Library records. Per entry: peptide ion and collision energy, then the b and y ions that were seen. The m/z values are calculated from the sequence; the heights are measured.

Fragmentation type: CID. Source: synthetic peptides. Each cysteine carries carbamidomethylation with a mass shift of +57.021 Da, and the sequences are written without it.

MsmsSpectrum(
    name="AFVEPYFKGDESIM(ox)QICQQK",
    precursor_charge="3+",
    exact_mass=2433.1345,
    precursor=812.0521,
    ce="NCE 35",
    Mz=[275.171, 318.181, 403.230, 447.224, 476.223, 532.765, 563.261, 576.281, 642.301, 676.345, 685.817, 707.340, 726.827, 742.359, 790.874, 804.403, 854.408, 864.408, 879.906, 936.448, 945.940, 951.439, 982.503, 994.466, 1016.463, 1058.988, 1064.523, 1080.492, 1108.522, 1144.522, 1154.552, 1283.594, 1370.626, 1483.710],
    y=[2, 5, 5, 13, 6, 2, 24, 2, 1, 9, 3, 2, 1, 3, 7, 7, 2, 2, 11, 25, 2, 14, 1, 100, 9, 31, 1, 10, 28, 17, 2, 2, 2, 3],
    assignment=["y2", "b3", "y3", "b4", "y7(2+)", "y8(2+)", "y4", "y9(2+)", "b11(2+)", "y5", "b12(2+)", "b6", "y12(2+)", "b13(2+)", "y13(2+)", "y6", "b7", "y14(2+)", "b15(2+)", "b16(2+)", "y15(2+)", "y7", "b8", "y16(2+)", "b17(2+)", "y17(2+)", "y8", "b18(2+)", "y18(2+)", "b19(2+)", "b10", "b11", "b12", "b13"]
)

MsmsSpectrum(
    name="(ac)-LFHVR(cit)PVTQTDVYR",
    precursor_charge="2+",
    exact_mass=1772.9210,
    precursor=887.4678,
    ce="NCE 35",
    Mz=[338.182, 437.251, 440.229, 441.719, 539.298, 552.278, 653.325, 667.857, 669.346, 696.383, 736.386, 781.384, 793.436, 800.412, 809.920, 981.500, 1078.553, 1222.658, 1235.638, 1334.706, 1337.685, 1471.765, 1599.817],
    y=[1, 7, 29, 5, 45, 2, 47, 2, 2, 5, 11, 2, 1, 2, 6, 1, 100, 2, 30, 9, 5, 2, 1],
    assignment=["y2", "y3", "b3", "y7(2+)", "b4", "y4", "y5", "y11(2+)", "b11(2+)", "b5", "y12(2+)", "y6", "b6", "b13(2+)", "y13(2+)", "y8", "y9", "b10", "y10", "y11", "b11", "y12", "b13"]
)

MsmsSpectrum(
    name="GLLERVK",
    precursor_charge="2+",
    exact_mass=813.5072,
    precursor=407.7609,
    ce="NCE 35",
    Mz=[147.113, 171.113, 246.181, 266.166, 284.197, 285.174, 322.708, 334.708, 379.250, 402.282, 531.325, 569.341, 644.409, 668.409],
    y=[8, 20, 3, 1, 9, 2, 100, 2, 17, 19, 63, 9, 89, 24],
    assignment=["y1", "b2", "y2", "y4(2+)", "b3", "b5(2+)", "y5(2+)", "b6(2+)", "y6(2+)", "y3", "y4", "b5", "y5", "b6"]
)

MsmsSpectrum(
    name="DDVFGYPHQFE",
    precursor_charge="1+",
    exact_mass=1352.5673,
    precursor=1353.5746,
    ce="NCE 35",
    Mz=[423.187, 560.246, 657.299, 697.283, 794.336, 820.362, 877.384, 931.394, 1024.452, 1059.453, 1123.521, 1206.521, 1238.548],
    y=[3, 8, 100, 4, 1, 7, 25, 26, 18, 78, 50, 69, 23],
    assignment=["y3", "y4", "y5", "b6", "b7", "y6", "y7", "b8", "y8", "b9", "y9", "b10", "y10"]
)

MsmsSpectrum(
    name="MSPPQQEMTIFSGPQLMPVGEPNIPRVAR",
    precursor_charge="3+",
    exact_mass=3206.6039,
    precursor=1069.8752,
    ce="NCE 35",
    Mz=[652.875, 916.004, 1033.054, 1205.640, 1446.747],
    y=[100, 50, 100, 50, 100],
    assignment=["y12(2+)", "y17(2+)", "y19(2+)", "y22(2+)", "y26(2+)"]
)

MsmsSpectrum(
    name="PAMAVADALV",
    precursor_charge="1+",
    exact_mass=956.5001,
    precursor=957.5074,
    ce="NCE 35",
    Mz=[371.175, 470.243, 488.271, 541.280, 587.340, 656.307, 727.344, 840.428],
    y=[5, 12, 1, 18, 1, 26, 51, 100],
    assignment=["b4", "b5", "y5", "b6", "y6", "b7", "b8", "b9"]
)

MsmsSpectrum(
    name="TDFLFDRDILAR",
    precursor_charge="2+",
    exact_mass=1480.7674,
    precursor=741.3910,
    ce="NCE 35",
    Mz=[364.150, 372.230, 472.324, 587.351, 624.303, 633.354, 1010.458, 1123.542, 1236.626, 1307.663],
    y=[3, 10, 13, 4, 3, 100, 12, 2, 2, 4],
    assignment=["b3", "y6(2+)", "y4", "y5", "b5", "y10(2+)", "b8", "b9", "b10", "b11"]
)

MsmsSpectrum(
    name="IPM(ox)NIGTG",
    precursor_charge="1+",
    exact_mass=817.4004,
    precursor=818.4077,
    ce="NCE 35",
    Mz=[347.193, 358.180, 461.235, 472.222, 585.307, 608.271, 642.328, 705.324, 743.376],
    y=[2, 5, 2, 50, 100, 8, 19, 35, 17],
    assignment=["y4", "b3", "y5", "b4", "b5", "y6", "b6", "y7", "b7"]
)

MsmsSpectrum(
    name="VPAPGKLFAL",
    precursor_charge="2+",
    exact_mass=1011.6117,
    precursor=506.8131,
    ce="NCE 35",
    Mz=[197.128, 203.139, 268.166, 350.207, 373.234, 405.747, 408.753, 441.266, 457.279, 463.292, 550.335, 648.408, 663.419, 745.461, 810.487, 816.498, 881.524, 913.551],
    y=[14, 3, 18, 1, 22, 2, 19, 17, 100, 2, 1, 5, 2, 73, 5, 29, 5, 4],
    assignment=["b2", "y2", "b3", "y3", "y7(2+)", "b8(2+)", "y8(2+)", "b9(2+)", "y9(2+)", "y4", "b6", "y6", "b7", "y7", "b8", "y8", "b9", "y9"]
)

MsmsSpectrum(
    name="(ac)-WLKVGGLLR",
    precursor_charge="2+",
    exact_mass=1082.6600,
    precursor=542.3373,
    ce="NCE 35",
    Mz=[175.119, 229.658, 288.203, 313.687, 342.181, 371.750, 401.287, 428.292, 455.281, 458.309, 470.276, 515.330, 569.345, 614.398, 626.366, 742.493, 855.577],
    y=[3, 2, 2, 2, 13, 27, 1, 38, 2, 9, 5, 90, 27, 100, 3, 40, 8],
    assignment=["y1", "y4(2+)", "y2", "b5(2+)", "b2", "y7(2+)", "y3", "y8(2+)", "b8(2+)", "y4", "b3", "y5", "b4", "y6", "b5", "y7", "y8"]
)

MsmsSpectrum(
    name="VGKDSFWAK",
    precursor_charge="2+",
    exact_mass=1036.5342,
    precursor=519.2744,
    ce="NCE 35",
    Mz=[147.113, 200.613, 218.150, 285.192, 400.219, 404.229, 410.703, 441.229, 446.222, 469.740, 487.251, 551.298, 634.320, 638.330, 753.357, 820.399, 881.452, 891.436, 938.473],
    y=[1, 1, 7, 4, 16, 7, 1, 62, 2, 100, 3, 5, 5, 25, 57, 9, 6, 16, 12],
    assignment=["y1", "b4(2+)", "y2", "b3", "b4", "y3", "b7(2+)", "y7(2+)", "b8(2+)", "y8(2+)", "b5", "y4", "b6", "y5", "y6", "b7", "y7", "b8", "y8"]
)

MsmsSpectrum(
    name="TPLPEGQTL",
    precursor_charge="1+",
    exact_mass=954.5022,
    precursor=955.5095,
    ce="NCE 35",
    Mz=[538.287, 595.309, 644.325, 723.367, 757.409, 824.415, 854.462],
    y=[6, 3, 100, 11, 28, 9, 4],
    assignment=["b5", "b6", "y6", "b7", "y7", "b8", "y8"]
)

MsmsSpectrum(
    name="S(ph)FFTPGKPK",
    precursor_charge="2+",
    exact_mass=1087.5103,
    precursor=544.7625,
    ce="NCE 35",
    Mz=[244.166, 314.195, 315.074, 372.261, 387.729, 429.282, 461.263, 462.142, 526.335, 563.190, 627.382, 774.451, 845.359],
    y=[24, 1, 6, 3, 9, 5, 21, 35, 100, 16, 78, 16, 6],
    assignment=["y2", "y6(2+)", "b2", "y3", "y7(2+)", "y4", "y8(2+)", "b3", "y5", "b4", "y6", "y7", "b7"]
)

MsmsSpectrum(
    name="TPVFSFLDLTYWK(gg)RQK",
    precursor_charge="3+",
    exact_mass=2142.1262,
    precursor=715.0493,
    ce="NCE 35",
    Mz=[298.176, 431.272, 445.245, 511.780, 532.277, 618.846, 673.410, 676.359, 679.345, 732.902, 806.436, 849.952, 859.490, 907.456, 923.486, 973.020, 1021.547, 1022.553],
    y=[4, 1, 2, 1, 1, 11, 2, 4, 1, 3, 6, 25, 2, 2, 100, 38, 4, 2],
    assignment=["b3", "y3", "b4", "y6(2+)", "b5", "y8(2+)", "y4", "y9(2+)", "b6", "y10(2+)", "y11(2+)", "y12(2+)", "y5", "b8", "y13(2+)", "y14(2+)", "y15(2+)", "y6"]
)